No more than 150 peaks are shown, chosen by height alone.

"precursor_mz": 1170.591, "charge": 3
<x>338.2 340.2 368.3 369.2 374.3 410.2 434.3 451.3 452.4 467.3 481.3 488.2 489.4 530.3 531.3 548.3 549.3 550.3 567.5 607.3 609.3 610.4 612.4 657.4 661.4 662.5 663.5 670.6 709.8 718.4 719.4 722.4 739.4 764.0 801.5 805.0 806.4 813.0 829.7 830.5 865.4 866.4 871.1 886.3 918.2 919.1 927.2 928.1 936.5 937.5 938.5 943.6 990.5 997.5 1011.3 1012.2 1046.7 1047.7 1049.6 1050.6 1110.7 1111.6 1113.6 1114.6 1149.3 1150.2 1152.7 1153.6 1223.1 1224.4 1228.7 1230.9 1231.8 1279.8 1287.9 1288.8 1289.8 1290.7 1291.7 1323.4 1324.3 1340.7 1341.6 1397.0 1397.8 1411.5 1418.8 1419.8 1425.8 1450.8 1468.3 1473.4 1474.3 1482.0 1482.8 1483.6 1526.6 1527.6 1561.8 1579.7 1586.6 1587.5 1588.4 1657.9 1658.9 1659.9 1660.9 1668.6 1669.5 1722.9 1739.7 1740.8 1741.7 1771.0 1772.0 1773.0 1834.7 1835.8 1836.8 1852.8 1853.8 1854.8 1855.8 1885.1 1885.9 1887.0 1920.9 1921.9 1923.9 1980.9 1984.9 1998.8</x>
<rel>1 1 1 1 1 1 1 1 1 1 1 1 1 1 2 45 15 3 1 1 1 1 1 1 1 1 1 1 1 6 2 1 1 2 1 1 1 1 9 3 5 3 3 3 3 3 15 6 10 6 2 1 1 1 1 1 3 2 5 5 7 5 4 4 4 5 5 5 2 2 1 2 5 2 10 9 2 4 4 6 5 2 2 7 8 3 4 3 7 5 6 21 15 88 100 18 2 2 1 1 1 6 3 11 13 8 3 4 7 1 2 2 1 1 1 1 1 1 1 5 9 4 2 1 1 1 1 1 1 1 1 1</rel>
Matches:
#1 LQVEHPC[+57.0215]TEM[+15.9949]VADVNLPAAQLQIAM[+15.9949]GIPLYR - secure
Calculated monoisotopic mass: 3508.7517 Da; Source protein: Acetyl-CoA carboxylase 1 (ACACA, Q13085); Location: 442-472
Ion assignments: 1482.0: b27^2 | 548.3: y4 | 927.2: b16^2 | 549.3: y4 isotope | 1657.9: y15 | 1287.9: b23^2 | 936.5: y8 | 829.7: y15^2 | 1110.7: b20^2 | 1397.0: b25^2 | 718.4: y6 | 1852.8: b16 | 865.4: y7 | 1049.6: y9 | 1290.7: y11 | 1291.7: y11 isotope | 1668.6: b30^2 | 1418.8: y12 | 1419.8: y12 isotope | 1411.5: b12 | 886.3: y16^2 | 1046.7: b19^2 | 866.4: y7 isotope | 1340.7: b11 | 1527.6: b13 isotope | 1526.6: b13 | 719.4: y6 isotope | 1341.6: b11 isotope

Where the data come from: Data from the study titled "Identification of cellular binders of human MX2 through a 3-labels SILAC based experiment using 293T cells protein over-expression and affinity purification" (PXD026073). Biological source: Homo sapiens. Recorded for this sample: strain: 293T; material: cell lysate; extract: streptavidin affinity purification. Protease used: trypsin. Spectra were acquired on LTQ Orbitrap Velos. Expect fragment mass errors of up to 0.5 m/z.